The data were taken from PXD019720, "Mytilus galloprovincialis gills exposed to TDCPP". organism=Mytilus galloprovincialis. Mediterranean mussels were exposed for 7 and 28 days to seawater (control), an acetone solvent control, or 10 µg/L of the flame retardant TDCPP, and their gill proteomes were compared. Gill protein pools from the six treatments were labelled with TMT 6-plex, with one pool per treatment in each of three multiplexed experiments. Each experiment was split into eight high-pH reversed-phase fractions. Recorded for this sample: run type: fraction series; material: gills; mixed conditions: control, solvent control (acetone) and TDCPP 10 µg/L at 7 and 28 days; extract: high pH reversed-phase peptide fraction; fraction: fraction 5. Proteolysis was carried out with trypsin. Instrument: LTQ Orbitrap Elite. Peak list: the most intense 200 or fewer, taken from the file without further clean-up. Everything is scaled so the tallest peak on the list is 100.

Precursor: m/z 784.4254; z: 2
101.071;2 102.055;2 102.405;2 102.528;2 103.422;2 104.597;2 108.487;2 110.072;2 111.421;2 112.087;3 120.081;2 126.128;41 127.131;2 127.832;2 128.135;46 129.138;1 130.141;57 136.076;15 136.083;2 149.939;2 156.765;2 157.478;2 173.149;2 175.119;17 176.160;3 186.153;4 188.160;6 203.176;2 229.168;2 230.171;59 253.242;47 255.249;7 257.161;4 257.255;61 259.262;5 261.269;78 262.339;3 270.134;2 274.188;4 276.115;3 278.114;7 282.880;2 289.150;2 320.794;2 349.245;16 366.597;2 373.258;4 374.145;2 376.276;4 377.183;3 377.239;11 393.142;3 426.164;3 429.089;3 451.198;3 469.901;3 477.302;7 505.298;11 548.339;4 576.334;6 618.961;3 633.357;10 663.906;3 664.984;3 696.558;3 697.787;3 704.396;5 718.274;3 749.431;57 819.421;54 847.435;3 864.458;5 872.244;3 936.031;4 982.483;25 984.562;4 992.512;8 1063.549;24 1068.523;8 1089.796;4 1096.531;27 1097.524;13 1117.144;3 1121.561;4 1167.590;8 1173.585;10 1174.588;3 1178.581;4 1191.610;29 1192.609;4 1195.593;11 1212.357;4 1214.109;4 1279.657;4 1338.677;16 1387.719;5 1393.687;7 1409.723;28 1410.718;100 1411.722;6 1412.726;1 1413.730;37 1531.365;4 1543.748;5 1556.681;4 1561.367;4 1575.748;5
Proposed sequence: (tmt)-FQAGADYNVVVR, 99%
Monoisotopic mass: 1566.8357 Da; Explained intensity: 50%; Neutral mass: 1566.836 Da; Order not fixed by the main ion series: none
Matched peaks: 230.171 is intact tag, 749.431 is y6, 130.141 is reporter ion, 819.421 is b6, 128.135 is reporter ion, 126.128 is reporter ion, 1191.610 is y11, 1096.531 is b8, 982.483 is b7, 1063.549 is y10, 175.119 is y1, 349.245 is a1, 136.076 is imm. Y, 505.298 is b2, 377.239 is b1, 1195.593 is b9, 633.357 is b4, 992.512 is y9, 477.302 is a2, 576.334 is b3, 704.396 is b5, 864.458 is y7, 274.188 is y2, 1192.609 is y11 isotope, 257.161 is y2-NH3, 373.258 is y3, 1178.581 is b9-NH3, 548.339 is a3, 112.087 is imm. R-NH3, 847.435 is y7-NH3, 393.142 is int DYN, 377.183 is int YNV, 120.081 is imm. F, 127.131 is reporter ion, 101.071 is imm. Q, 129.138 is reporter ion